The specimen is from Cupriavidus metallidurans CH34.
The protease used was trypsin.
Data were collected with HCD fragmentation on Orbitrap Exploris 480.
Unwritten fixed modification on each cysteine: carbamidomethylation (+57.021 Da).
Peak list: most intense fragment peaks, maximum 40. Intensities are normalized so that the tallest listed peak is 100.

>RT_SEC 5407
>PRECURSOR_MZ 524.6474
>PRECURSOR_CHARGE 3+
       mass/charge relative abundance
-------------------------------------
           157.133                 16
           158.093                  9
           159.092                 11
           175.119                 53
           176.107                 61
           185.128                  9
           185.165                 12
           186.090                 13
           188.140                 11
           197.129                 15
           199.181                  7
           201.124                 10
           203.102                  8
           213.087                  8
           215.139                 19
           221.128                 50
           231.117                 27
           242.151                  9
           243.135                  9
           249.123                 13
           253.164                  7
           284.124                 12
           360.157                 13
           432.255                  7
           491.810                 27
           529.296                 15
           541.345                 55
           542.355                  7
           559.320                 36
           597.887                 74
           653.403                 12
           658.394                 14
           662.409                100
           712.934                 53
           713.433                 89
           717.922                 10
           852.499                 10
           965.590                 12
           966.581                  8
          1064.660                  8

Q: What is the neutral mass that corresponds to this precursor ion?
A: 1570.920 Da [(m/z − 1.00728) × 3].

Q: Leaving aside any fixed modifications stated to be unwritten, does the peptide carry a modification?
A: Nope.

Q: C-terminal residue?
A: R (arginine).

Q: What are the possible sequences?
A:
- FTEIVLRPQVTIR | 99%

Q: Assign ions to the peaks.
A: y1-NH3 (158.093), y1 (175.119), int(TI-H2O) (197.129), int(VT) (201.124), int(TI) (215.139), a2 (221.128), int(EI) (243.135), b2 (249.123), b3-H2O (360.157), y8²⁺ (491.810), y9²⁺ (541.345), y10²⁺ (597.887), y11-H2O²⁺ (653.403), y11²⁺ (662.409), y12²⁺ (712.934), y6 (713.433), y7-NH3 (852.499), y8-NH3 (965.590), y9-NH3 (1064.660)

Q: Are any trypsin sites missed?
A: No, none.

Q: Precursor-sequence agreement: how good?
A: Referenced to the computed m/z of 524.6471, the error is +0.5 ppm.